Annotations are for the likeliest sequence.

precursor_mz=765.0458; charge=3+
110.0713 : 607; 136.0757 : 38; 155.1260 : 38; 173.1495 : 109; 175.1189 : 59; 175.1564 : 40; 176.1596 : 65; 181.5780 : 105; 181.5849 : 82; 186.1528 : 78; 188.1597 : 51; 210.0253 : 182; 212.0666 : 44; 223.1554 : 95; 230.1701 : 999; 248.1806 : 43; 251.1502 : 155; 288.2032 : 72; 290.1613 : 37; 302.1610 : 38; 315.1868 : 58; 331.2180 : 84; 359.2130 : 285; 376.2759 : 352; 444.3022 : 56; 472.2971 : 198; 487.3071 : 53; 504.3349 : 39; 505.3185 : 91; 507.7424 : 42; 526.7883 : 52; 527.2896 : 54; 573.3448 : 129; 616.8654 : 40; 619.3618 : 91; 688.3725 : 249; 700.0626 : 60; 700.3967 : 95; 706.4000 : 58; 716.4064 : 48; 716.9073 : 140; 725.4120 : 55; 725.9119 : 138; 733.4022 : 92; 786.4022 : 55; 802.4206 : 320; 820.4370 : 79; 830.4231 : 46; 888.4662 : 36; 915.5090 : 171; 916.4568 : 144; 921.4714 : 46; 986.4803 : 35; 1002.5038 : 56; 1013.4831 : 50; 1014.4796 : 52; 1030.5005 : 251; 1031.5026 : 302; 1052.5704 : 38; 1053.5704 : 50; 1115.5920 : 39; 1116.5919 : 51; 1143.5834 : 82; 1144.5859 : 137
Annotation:
110.07  immonium H
223.16  LH-CO internal
230.17  intact tag
251.15  LH internal
331.22  a1
359.21  b1
376.28  y1
444.30  a2
472.30  b2
487.31  y2-H2O
505.32  y2
526.79  y7-H3PO4^2+
527.29  y7-H3PO4^2+ 13C
573.34  b3
619.36  y3
688.37  b4
733.40  y4
802.42  b5
888.47  a6
915.51  y6-H3PO4
916.46  b6
1002.50  a7
1013.48  y6
1014.48  y6 13C
1030.50  b7
1031.50  b7 13C
1052.57  y7-H3PO4
1053.57  y7-H3PO4 13C
1115.59  a8
1116.59  a8 13C
1143.58  b8
Plausible peptides:
* [TMT6plex]-EITDNNNLHLS[Phospho]NNEK[TMT6plex] (0.99)
Mods: a TMT 6/10/11-plex tag on the N-terminus, phosphorylation on S11 and a TMT 6/10/11-plex tag on K15; Calculated mass: 2292.1153 Da; Mass error: +0.1 ppm; Share of listed intensity explained: 70%; Backbone bonds with an ion: 13 of 14; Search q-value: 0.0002; Protein: AP2 domain transcription factor, putative (PF3D7_0613800, C6KSY0); Protein positions: 3954-3968; Organism: Plasmodium falciparum; Observed mass: 2292.116 Da; Residues the ladder does not order: L10-S11

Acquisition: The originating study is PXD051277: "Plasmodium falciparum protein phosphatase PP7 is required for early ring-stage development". Derived from Plasmodium falciparum 3D7. Proteins were digested with trypsin. For these measurements the instrument was Orbitrap Eclipse and fragmentation was done by HCD.